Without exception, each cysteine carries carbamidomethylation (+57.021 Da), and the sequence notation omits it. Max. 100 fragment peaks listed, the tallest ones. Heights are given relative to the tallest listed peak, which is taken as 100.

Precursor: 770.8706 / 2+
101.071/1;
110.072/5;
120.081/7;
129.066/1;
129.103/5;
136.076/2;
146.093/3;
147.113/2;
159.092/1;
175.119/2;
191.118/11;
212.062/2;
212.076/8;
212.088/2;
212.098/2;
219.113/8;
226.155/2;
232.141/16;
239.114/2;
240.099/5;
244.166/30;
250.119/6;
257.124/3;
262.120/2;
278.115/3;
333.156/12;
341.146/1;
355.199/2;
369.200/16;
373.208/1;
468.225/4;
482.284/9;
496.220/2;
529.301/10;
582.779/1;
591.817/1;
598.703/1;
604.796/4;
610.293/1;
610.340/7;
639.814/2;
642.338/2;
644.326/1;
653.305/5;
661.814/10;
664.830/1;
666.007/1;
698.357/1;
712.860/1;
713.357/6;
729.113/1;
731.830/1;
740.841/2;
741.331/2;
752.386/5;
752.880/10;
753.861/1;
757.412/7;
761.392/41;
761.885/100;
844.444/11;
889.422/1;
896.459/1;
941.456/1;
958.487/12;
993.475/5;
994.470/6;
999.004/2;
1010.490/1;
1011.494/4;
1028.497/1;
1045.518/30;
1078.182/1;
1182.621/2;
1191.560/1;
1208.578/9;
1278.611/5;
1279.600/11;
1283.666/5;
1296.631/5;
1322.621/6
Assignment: AFNYSNSFQIHGR [secure]
Formula: C69H97N21O20
Theoretical neutral mass: 1539.7219 Da
Explained intensity: 38%
Backbone bonds with an ion: 11 of 12
From protein: Zinc finger protein 426 (ZNF426, Q9BUY5)
Location: 316-328
Measured neutral mass: 1539.727 Da
Order not fixed by the main ion series: A1-F2
Peak assignments: Imm-Q = 101.071, Imm-H = 110.072, Imm-F = 120.081, Imm-Y = 136.076, y1 = 175.119, a2 = 191.118, b2 = 219.113, y2 = 232.141, b3 = 333.156, y3 = 369.200, a4 = 468.225, y4 = 482.284, b4 = 496.220, y10++ = 604.796, y5 = 610.340, y11-NH3++ = 653.305, y11++ = 661.814, y6 = 757.412, y7 = 844.444, y8-NH3 = 941.456, y8 = 958.487, y9-NH3 = 1028.497, y9 = 1045.518, y10-NH3 = 1191.560, y10 = 1208.578, y11 = 1322.621

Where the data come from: The sample material stems from Homo sapiens. enzyme=trypsin. Fragmentation type: HCD.